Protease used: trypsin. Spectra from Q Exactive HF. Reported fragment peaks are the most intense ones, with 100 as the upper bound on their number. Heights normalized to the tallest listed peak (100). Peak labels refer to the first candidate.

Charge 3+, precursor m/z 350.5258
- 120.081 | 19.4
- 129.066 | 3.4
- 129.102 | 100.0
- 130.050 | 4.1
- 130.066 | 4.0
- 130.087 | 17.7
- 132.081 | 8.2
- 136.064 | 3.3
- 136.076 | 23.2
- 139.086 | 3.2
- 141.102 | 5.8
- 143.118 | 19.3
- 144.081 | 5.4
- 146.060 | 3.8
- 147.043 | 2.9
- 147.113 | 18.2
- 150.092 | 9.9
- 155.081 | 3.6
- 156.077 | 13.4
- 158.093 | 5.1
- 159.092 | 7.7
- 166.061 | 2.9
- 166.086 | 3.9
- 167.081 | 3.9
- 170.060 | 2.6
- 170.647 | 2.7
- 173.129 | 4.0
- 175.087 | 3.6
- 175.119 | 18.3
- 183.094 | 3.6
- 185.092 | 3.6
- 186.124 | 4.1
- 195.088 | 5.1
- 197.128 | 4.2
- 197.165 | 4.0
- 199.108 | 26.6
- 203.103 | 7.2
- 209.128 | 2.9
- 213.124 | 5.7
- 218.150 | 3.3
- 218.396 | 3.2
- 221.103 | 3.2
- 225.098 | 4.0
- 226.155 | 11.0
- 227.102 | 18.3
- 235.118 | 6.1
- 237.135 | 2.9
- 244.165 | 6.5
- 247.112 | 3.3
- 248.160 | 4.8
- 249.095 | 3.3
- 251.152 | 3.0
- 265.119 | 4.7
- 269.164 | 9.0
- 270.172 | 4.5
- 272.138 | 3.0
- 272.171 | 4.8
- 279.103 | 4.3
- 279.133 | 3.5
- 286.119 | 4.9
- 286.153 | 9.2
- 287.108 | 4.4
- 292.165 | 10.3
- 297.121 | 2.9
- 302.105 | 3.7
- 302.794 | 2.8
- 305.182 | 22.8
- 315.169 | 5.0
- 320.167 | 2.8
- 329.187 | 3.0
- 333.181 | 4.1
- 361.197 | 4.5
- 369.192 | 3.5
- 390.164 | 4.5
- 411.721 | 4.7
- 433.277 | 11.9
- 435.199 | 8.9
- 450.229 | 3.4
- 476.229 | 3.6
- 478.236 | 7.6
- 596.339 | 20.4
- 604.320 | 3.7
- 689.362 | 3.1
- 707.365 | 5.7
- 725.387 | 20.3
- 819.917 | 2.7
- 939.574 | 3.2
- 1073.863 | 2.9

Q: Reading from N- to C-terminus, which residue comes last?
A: Lysine, i.e. K.

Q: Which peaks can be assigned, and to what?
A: {"y1": 147.113, "y2": 248.160, "y3": 305.182, "y4": 433.277, "y5": 596.339, "y6": 725.387, "y7^2": 411.721, "y1-18": 129.102, "y1-17": 130.087, "y6-18": 707.365, "PEY internal": 390.164, "immonium Y": 136.076}

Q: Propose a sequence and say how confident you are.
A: GGIPEYKGTK
Posterior probability: 0.99
Lower-ranked matches: none